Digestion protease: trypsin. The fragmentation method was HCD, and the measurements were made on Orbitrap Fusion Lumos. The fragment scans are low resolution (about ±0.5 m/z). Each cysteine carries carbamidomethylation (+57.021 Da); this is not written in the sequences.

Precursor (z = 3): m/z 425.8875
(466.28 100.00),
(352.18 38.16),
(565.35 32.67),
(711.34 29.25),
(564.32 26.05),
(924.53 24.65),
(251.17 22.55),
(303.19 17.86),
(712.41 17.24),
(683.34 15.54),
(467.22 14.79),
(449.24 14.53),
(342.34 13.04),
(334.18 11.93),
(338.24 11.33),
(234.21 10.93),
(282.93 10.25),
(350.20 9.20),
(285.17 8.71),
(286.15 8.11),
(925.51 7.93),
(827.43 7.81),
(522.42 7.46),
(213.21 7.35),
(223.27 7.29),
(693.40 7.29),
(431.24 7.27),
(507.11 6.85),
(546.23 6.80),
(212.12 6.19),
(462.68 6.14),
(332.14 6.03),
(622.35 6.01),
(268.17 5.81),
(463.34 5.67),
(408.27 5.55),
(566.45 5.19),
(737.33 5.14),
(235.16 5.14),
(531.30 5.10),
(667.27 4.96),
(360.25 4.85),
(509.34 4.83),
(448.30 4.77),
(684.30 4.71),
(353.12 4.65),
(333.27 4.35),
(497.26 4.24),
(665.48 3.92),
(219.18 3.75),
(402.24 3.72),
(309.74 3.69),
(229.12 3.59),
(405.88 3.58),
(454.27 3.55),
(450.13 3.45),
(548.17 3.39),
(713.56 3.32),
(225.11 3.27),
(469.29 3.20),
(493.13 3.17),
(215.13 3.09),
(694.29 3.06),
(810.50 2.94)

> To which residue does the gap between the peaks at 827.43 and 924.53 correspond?
The gap comes to 97.10. The residue that fits is proline (P), residue mass 97.05.

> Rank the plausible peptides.
TLHPDFVQRY, 0.99

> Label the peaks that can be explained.
215.13	b2
282.93	b5++
334.18	b3-H2O
338.24	y2
352.18	b3
353.12	b3 M+1
431.24	b4-H2O
448.30	y3-H2O
449.24	b4
450.13	b4 M+1
466.28	y3
467.22	y3 M+1
531.30	y8++
564.32	b5
565.35	y4
566.45	y4 M+1
693.40	b6-H2O
694.29	b6-H2O M+1
711.34	b6
827.43	y6
924.53	y7
925.51	y7 M+1

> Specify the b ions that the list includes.
b2, b3, b4, b5 and b6.